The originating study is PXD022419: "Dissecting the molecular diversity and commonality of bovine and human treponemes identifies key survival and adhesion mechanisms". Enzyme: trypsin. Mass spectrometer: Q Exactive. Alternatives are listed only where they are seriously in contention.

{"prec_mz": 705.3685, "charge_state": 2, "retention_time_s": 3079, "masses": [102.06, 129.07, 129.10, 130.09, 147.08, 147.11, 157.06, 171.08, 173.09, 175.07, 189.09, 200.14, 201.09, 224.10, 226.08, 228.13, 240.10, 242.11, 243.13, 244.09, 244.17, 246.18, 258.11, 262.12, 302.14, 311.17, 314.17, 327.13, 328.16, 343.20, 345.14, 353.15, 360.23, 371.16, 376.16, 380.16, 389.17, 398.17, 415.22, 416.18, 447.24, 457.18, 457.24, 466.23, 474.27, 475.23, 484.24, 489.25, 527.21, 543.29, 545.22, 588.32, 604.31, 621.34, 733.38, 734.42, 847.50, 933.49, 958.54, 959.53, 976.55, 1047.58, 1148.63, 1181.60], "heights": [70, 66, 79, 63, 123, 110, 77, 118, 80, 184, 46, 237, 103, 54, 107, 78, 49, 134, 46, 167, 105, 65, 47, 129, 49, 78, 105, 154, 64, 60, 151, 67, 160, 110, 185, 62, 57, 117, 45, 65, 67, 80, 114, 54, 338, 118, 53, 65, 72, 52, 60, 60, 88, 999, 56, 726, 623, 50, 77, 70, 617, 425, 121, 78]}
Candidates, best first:
1. SSSTAELIFNNVK | secure
Chemical formula: C61H100N16O22; Theoretical neutral mass: 1408.7198 Da; Precursor error: +1.9 ppm; Intensity explained: 77%; Cleavages seen: 11 of 12; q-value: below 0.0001; Protein: Cyclohex-1-ene-1-carbonyl-CoA dehydrogenase (FUT82_13575, A0A0B7GZ80); Location: 206-218; Measured neutral mass: 1408.722 Da
Identified fragments: imm. E = 102.06, y1-H2O = 129.10, y1-NH3 = 130.09, a2 = 147.08, y1 = 147.11, b2-H2O = 157.06, int ST-H2O = 171.08, int TA = 173.09, b2 = 175.07, int ST = 189.09, int AE = 201.09, int EL = 243.13, b3-H2O = 244.09, y2 = 246.18, int FN = 262.12, int TAE = 302.14, int AEL = 314.17, int NNV = 328.16, y3-NH3 = 343.20, b4-H2O = 345.14, y3 = 360.23, int FNN = 376.16, int STAE = 389.17, int TAEL = 415.22, b5-H2O = 416.18, y4-NH3 = 457.24, y4 = 474.27, int FNNV = 475.23, int IFNN = 489.25, b6-H2O = 545.22, y5-NH3 = 604.31, y5 = 621.34, y6 = 734.42, y7 = 847.50, y8-H2O = 958.54, y8-NH3 = 959.53, y8 = 976.55, y9 = 1047.58, y10 = 1148.63